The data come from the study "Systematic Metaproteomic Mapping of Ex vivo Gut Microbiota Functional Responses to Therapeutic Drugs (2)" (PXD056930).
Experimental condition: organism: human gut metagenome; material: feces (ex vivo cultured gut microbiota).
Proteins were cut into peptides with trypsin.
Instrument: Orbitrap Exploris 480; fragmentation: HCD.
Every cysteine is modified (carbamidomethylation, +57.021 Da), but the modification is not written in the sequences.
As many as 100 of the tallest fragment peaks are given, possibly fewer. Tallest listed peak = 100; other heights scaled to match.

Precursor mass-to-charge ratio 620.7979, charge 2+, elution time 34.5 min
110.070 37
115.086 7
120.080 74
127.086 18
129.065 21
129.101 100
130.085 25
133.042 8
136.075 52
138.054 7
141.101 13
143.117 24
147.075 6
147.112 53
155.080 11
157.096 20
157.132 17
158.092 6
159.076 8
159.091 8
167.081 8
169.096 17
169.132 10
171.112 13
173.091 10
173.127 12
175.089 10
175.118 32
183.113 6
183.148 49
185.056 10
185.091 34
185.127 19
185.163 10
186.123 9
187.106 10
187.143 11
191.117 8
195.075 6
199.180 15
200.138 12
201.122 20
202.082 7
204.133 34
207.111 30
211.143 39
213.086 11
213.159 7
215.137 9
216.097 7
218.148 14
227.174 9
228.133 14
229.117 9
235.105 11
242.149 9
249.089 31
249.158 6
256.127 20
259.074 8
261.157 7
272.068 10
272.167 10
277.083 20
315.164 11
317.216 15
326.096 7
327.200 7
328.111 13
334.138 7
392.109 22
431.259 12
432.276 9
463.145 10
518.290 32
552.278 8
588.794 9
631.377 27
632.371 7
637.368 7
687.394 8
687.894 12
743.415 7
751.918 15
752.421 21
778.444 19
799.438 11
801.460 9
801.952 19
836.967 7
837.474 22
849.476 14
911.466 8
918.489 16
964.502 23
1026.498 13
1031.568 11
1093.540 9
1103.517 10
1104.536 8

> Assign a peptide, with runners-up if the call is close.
{"M(ox)EDAFLSNLGK": "99%"}

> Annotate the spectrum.
147.112 [y1], 204.133 [y2], 317.216 [y3], 431.259 [y4], 518.290 [y5], 631.377 [y6], 778.444 [y7], 849.476 [y8], 964.502 [y9], 1093.540 [y10], 277.083 [b2], 392.109 [b3], 463.145 [b4], 129.101 [y1-H2O], 130.085 [y1-NH3], 186.123 [y2-H2O], 187.106 [y2-NH3], 213.086 [b2-CH4SO], 259.074 [b2-H2O], 328.111 [b3-CH4SO], 249.089 [a2], 588.794 [precursor-CH4SO 2+], 315.164 [int(LSN)], 334.138 [int(DAF)], 120.080 [imm(F)]